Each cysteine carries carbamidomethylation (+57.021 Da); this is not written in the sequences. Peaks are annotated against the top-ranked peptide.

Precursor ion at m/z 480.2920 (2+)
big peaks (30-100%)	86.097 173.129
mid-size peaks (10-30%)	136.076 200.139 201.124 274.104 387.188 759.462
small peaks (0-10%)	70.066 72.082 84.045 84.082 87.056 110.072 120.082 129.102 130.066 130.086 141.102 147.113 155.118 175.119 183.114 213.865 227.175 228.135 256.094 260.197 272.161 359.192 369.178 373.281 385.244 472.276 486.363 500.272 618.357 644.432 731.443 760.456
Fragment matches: 147.113 -> y1 +K; 260.197 -> y2 +L; 373.281 -> y3 +L; 486.363 -> y4 +L; 644.432 -> y6 +SA; 759.462 -> y7 +D; 201.124 -> b2 +SL; 129.102 -> y1-H2O; 130.086 -> y1-NH3; 183.114 -> b2-H2O; 173.129 -> a2; 227.175 -> int(LL); 256.094 -> int(DSA-H2O); 272.161 -> int(SAL); 274.104 -> int(DSA); 385.244 -> int(SALL); 387.188 -> int(LDSA); 84.082 -> Imm-K-NH3; 86.097 -> Imm-L/I
Match: SLDSALLLK
Probability: 99%
Other possibilities: none in contention
Modified residues: none; Monoisotopic mass: 958.5699 Da; Precursor error: -0.5 ppm; Explained intensity: 70%; Backbone bonds with an ion: 6 of 8; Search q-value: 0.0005; Measured neutral mass: 958.569 Da; Residues the ladder does not order: S1-L2, S4-A5

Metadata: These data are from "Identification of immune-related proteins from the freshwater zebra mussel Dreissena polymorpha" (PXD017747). Sample: Dreissena polymorpha. The protease here was trypsin. What were the spectra measured on? Q Exactive HF.